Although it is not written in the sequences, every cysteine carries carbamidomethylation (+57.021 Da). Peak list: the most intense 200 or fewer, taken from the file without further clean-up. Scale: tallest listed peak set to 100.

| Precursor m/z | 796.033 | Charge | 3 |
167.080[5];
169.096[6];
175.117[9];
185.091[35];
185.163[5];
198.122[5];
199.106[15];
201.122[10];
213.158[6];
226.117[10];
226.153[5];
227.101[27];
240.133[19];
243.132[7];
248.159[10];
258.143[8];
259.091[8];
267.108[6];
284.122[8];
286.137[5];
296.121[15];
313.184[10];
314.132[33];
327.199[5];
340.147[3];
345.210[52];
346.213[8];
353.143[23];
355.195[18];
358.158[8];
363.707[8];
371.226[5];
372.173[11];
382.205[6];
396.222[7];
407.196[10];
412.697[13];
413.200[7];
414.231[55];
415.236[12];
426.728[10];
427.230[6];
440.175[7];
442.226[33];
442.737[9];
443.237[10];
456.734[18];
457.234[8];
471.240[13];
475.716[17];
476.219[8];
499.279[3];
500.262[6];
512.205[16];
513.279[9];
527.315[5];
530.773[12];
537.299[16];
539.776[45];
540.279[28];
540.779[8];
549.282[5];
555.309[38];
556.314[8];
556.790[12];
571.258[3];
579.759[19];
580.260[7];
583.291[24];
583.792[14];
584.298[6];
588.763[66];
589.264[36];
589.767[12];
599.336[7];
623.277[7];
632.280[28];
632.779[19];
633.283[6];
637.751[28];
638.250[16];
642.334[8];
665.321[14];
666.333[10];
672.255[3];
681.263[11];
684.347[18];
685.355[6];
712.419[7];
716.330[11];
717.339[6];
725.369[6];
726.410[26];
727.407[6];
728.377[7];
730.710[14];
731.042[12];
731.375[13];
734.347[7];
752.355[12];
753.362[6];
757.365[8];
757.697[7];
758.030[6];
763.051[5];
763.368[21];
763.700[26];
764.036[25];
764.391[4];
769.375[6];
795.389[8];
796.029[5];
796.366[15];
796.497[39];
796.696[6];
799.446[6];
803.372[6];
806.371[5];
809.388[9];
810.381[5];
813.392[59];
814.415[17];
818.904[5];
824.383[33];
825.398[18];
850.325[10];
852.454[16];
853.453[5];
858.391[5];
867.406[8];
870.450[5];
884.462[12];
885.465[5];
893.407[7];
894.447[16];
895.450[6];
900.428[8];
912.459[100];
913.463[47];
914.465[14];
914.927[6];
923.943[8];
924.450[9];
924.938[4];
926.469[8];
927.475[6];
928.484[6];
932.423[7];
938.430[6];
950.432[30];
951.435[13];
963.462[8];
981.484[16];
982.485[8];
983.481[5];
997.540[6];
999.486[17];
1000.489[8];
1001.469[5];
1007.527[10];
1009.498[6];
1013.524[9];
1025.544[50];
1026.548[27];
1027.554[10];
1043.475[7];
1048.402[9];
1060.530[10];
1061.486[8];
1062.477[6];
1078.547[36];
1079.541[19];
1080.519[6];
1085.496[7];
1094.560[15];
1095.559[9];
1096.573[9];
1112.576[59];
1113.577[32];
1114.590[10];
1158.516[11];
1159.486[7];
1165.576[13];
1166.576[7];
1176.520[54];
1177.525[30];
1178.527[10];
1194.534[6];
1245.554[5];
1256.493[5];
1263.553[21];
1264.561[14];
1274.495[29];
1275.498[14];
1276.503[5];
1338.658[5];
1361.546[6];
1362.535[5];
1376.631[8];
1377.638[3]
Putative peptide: SPEKIEEVLSPEGS(+79.97)PSKS(+79.97)PTK (0.99)
Explained intensity: 65%
Bonds covered: 14 of 20
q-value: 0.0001
Neutral mass: 2385.077 Da
Assigned peaks: 167.080 is b(2)-H2O+ | 185.091 is b(2)+ | 185.163 is VL-CO internal | 199.106 is PT internal | 201.122 is LS internal | 213.158 is VL internal | 227.101 is PE internal | 240.133 is EK-H2O internal | 243.132 is IE internal | 248.159 is y(2)+ | 258.143 is EK internal | 259.091 is EE internal | 284.122 is PEG internal | 286.137 is a(3)+ | 296.121 is b(3)-H2O+ | 313.184 is PSK internal | 314.132 is b(3)+ | 327.199 is y(3)-H2O+ | 340.147 is EEV-H2O internal | 345.210 is y(3)+ | 346.213 is y(3)+ M+1 | 355.195 is PEK internal | 358.158 is EEV internal | 363.707 is y(7)-H3PO4++ | 371.226 is EKI internal | 372.173 is IEE internal | 407.196 is b(7)++ | 412.697 is y(7)++ | 413.200 is y(7)++ M+1 | 414.231 is y(4)-H3PO4+ | 415.236 is y(4)-H3PO4+ M+1 | 442.226 is b(4)+ | 456.734 is b(8)++ | 457.234 is b(8)++ M+1 | 471.240 is IEEV internal | 475.716 is y(9)-H3PO4++ | 476.219 is y(9)-H3PO4++ M+1 | 512.205 is y(4)+ | 513.279 is b(9)++ | 527.315 is a(5)+ | 537.299 is b(5)-H2O+ | 555.309 is b(5)+ | 556.314 is b(5)+ M+1 | 556.790 is b(10)++ | 588.763 is y(11)-H3PO4++ | 589.264 is y(11)-H3PO4++ M+1 | 589.767 is y(11)-H3PO4++ M+2 | 623.277 is y(5)-NH3+ | 632.280 is y(12)-H3PO4++ | 632.779 is y(12)-H3PO4++ M+1 | 633.283 is y(12)-H3PO4++ M+2 | 637.751 is y(11)++ | 638.250 is y(11)++ M+1 | 672.255 is y(12)-H2O++ | 681.263 is y(12)++ | 684.347 is b(6)+ | 685.355 is b(6)+ M+1 | 726.410 is y(7)-H3PO4+ | 727.407 is y(7)-H3PO4+ M+1 | 763.368 is p-H3PO4+++ | 763.700 is p-H3PO4+++ M+1 | 764.036 is p-H3PO4+++ M+2 | 796.029 is p+++ | 806.371 is y(7)-H2O+ | 813.392 is b(7)+ | 824.383 is y(7)+ | 884.462 is a(8)+ | 885.465 is a(8)+ M+1 | 893.407 is y(8)-H3PO4+ | 894.447 is b(8)-H2O+ | 895.450 is b(8)-H2O+ M+1 | 912.459 is b(8)+ | 913.463 is b(8)+ M+1 | 914.465 is b(8)+ M+2 | 923.943 is y(17)-H3PO4++ | 924.450 is y(17)-H3PO4++ M+1 | 950.432 is y(9)-H3PO4+ | 951.435 is y(9)-H3PO4+ M+1 | 1007.527 is b(9)-H2O+ | 1025.544 is b(9)+ | 1026.548 is b(9)+ M+1 | 1027.554 is b(9)+ M+2 | 1048.402 is y(9)+ | 1094.560 is b(10)-H2O+ | 1095.559 is b(10)-H2O+ M+1 | 1112.576 is b(10)+ | 1113.577 is b(10)+ M+1 | 1114.590 is b(10)+ M+2 | 1176.520 is y(11)-H3PO4+ | 1177.525 is y(11)-H3PO4+ M+1 | 1178.527 is y(11)-H3PO4+ M+2 | 1256.493 is y(11)-H2O+ | 1263.553 is y(12)-H3PO4+ | 1264.561 is y(12)-H3PO4+ M+1 | 1274.495 is y(11)+ | 1275.498 is y(11)+ M+1 | 1276.503 is y(11)+ M+2 | 1338.658 is b(12)+ | 1376.631 is y(13)-H3PO4+ | 1377.638 is y(13)-H3PO4+ M+1

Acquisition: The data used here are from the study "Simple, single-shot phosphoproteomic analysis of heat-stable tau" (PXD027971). Species listed for the study: Macaca mulatta and Rattus norvegicus. Sample conditions: material: dorsolateral prefrontal cortex; time: 28.6 years of age; age group: aged; extract: heat-stable fraction, TiO2 phosphopeptide enrichment. The protease used was trypsin. Data acquired on Q Exactive.